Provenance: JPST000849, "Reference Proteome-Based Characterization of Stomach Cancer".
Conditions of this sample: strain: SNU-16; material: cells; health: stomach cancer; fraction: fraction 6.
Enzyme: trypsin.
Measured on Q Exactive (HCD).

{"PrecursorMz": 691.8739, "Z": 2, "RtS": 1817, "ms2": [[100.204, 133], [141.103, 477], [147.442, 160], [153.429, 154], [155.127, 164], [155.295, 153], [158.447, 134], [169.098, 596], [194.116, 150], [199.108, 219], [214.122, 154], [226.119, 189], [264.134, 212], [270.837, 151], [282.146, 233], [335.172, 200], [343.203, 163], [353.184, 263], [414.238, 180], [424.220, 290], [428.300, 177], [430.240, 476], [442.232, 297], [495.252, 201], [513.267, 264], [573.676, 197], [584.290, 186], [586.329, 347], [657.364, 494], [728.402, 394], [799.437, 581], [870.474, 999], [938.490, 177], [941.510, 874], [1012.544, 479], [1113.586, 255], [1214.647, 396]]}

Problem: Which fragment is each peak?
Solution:
m/z 155.127: y1
m/z 343.203: y3
m/z 430.240: y4
m/z 586.329: y6
m/z 657.364: y7
m/z 728.402: y8
m/z 799.437: y9
m/z 870.474: y10
m/z 941.510: y11
m/z 1012.544: y12
m/z 1113.586: y13
m/z 1214.647: y14
m/z 169.098: b2
m/z 442.232: b5
m/z 513.267: b6
m/z 353.184: b4-H2O
m/z 424.220: b5-H2O
m/z 495.252: b6-H2O
m/z 141.103: a2
m/z 199.108: PT internal

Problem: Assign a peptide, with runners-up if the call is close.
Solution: APTTAAAAAAGVSSTK(+8.01) (0.99)

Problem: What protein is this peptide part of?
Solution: Melanoma-associated antigen B2 (MAGEB2, O15479), residues 65 to 80.